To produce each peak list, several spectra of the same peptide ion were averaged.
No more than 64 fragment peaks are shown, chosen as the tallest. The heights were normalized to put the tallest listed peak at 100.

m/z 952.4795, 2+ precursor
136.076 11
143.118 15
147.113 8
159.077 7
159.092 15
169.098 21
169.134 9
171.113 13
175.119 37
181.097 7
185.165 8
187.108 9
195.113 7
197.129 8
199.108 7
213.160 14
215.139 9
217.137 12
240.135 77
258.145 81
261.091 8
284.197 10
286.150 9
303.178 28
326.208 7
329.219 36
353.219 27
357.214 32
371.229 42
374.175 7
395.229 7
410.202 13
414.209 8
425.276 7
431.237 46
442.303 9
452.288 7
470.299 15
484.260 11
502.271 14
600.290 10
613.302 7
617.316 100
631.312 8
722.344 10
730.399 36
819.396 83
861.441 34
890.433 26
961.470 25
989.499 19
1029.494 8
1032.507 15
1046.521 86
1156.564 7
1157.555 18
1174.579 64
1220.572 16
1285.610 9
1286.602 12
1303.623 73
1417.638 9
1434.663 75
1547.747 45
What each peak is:
m/z 175.119: y1
m/z 303.178: y2
m/z 431.237: y3
m/z 617.316: y4
m/z 861.441: y6
m/z 989.499: y7
m/z 1046.521: y8
m/z 1303.623: y10
m/z 1434.663: y11
m/z 1547.747: y12
m/z 187.108: b2
m/z 258.145: b3
m/z 357.214: b4
m/z 470.299: b5
m/z 286.150: y2-NH3
m/z 414.209: y3-NH3
m/z 600.290: y4-NH3
m/z 1029.494: y8-NH3
m/z 1285.610: y10-H2O
m/z 1286.602: y10-NH3
m/z 1417.638: y11-NH3
m/z 169.098: b2-H2O
m/z 240.135: b3-H2O
m/z 452.288: b5-H2O
m/z 329.219: a4
m/z 442.303: a5
m/z 143.118: internal-AV-CO
m/z 159.077: internal-SA
m/z 171.113: internal-AV
m/z 185.165: internal-VL-CO
m/z 213.160: internal-VL
m/z 261.091: internal-ME
m/z 284.197: internal-AVL
m/z 371.229: internal-SAVL
m/z 374.175: internal-LME
m/z 159.092: imm(W)
Peptide candidates: {"VSAVLMEQGQMIWQQR": "very high"}
Formula: C82H134N24O24S2 | Protein match: Outer membrane protein assembly factor BamB (bamB, P77774)

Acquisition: The origin of the sample is Escherichia coli. Fragmentation type: HCD.